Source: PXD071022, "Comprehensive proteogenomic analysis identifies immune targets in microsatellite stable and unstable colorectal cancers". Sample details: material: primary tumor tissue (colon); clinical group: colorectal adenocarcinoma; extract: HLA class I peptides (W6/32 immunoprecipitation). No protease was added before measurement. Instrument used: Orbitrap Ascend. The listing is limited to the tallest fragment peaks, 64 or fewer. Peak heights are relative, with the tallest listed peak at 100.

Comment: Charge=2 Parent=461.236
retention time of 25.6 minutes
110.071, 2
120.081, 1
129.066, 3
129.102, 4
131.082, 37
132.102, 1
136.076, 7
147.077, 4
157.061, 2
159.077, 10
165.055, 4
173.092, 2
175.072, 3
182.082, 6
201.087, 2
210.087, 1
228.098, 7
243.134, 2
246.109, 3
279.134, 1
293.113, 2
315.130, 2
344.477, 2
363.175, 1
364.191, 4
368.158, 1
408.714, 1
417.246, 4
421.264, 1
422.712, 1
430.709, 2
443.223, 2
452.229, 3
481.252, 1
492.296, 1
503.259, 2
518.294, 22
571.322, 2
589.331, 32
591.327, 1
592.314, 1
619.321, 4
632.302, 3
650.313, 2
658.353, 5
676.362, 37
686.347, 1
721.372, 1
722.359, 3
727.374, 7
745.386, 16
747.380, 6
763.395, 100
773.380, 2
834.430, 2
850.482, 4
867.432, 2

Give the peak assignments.
| m/z | ion |
|---|---|
| 132.102 | y1 |
| 417.246 | y3 |
| 518.294 | y4 |
| 589.331 | y5 |
| 676.362 | y6 |
| 763.395 | y7 |
| 834.430 | y8 |
| 159.077 | b2 |
| 246.109 | b3 |
| 243.134 | y2-H2O |
| 571.322 | y5-H2O |
| 658.353 | y6-H2O |
| 745.386 | y7-H2O |
| 408.714 | y8-H2O++ |
| 228.098 | b3-H2O |
| 315.130 | b4-H2O |
| 131.082 | a2 |
| 452.229 | precursor-H2O++ |
| 147.077 | internal-SS-CO |
| 157.061 | internal-SS-H2O |
| 173.092 | internal-AT |
| 175.072 | internal-SS |

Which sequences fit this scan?
SASSATREL
ID confidence: secure, 99%

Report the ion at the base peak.
m/z 763.395 corresponds to y7, i.e. the last 7 residues (SSATREL), charge 1+.

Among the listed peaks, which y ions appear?
y1, y3, y4, y5, y6, y7 and y8.

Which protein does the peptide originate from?
Paxillin (PXN, P49023), residues 258 to 266.